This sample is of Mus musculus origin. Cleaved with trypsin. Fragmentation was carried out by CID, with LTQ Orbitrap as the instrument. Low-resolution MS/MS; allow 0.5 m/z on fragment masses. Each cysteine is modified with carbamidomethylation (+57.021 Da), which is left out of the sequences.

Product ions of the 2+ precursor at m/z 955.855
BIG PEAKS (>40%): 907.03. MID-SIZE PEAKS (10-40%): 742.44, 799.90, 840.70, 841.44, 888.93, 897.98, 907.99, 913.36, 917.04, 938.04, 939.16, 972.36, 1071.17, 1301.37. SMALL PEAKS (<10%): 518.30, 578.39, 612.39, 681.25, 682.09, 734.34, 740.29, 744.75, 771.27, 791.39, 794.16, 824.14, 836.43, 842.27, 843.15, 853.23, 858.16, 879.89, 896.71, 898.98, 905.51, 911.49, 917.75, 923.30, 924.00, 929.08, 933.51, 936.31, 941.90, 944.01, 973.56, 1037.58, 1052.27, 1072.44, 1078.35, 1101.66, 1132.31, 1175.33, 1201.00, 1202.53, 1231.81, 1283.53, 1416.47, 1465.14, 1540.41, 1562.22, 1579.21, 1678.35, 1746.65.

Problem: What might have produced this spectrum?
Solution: TLLS[Phospho]DTETECGCDDSK
Probability: 85%
Also possible: T[Phospho]LLSDTETECGCDDSK [10%]

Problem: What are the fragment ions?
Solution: 681.25 -> y6, 742.44 -> b7-H3PO4, 799.90 -> y14-H3PO4²⁺, 824.14 -> y7-NH3, 841.44 -> y7, 842.27 -> y7 M+1, 905.51 -> y15²⁺, 907.03 -> precursor-H3PO4²⁺, 913.36 -> a8, 923.30 -> b8-H2O, 972.36 -> b9-H3PO4, 1052.27 -> b9-H2O, 1071.17 -> y9, 1132.31 -> b10-H3PO4, 1202.53 -> a10, 1283.53 -> y11-H2O, 1301.37 -> y11, 1416.47 -> y12, 1746.65 -> b15-H2O

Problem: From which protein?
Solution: Synaptonemal complex protein 2 (Sycp2, Q9CUU3), residues 911 to 926.

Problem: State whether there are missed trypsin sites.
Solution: None present.

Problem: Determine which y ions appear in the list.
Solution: y6, y7, y9, y11, y12 and y15.